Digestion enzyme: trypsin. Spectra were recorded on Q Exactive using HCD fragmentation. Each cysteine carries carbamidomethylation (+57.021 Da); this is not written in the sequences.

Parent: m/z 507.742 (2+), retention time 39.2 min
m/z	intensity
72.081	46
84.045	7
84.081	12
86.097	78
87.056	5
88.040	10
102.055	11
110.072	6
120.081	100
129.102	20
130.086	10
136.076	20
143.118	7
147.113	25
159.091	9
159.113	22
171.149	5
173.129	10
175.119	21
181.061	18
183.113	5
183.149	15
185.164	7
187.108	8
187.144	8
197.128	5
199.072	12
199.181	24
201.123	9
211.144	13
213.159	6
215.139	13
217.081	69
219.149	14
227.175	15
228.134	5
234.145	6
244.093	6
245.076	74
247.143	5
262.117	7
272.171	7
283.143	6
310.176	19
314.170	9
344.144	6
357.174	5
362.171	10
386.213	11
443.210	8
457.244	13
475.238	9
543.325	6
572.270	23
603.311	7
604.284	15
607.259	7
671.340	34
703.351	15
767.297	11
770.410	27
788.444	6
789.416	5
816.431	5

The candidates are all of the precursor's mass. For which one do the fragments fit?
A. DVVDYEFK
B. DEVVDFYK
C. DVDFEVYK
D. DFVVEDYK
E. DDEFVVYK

Chosen: B (DEVVDFYK). b and y ions matched to peaks: 2 for A, 9 for B, 2 for C, 3 for D and 2 for E.

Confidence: 0.99
Fragment matches:
mz,ion
147.11,y1
310.18,y2
457.24,y3
572.27,y4
671.34,y5
770.41,y6
245.08,b2
344.14,b3
443.21,b4
129.10,y1-H2O
130.09,y1-NH3
88.04,a1
217.08,a2
314.17,int. VVD
362.17,int. VDF
72.08,V immonium
84.05,E-H2O immonium
84.08,K-NH3 immonium
102.06,E immonium
120.08,F immonium
136.08,Y immonium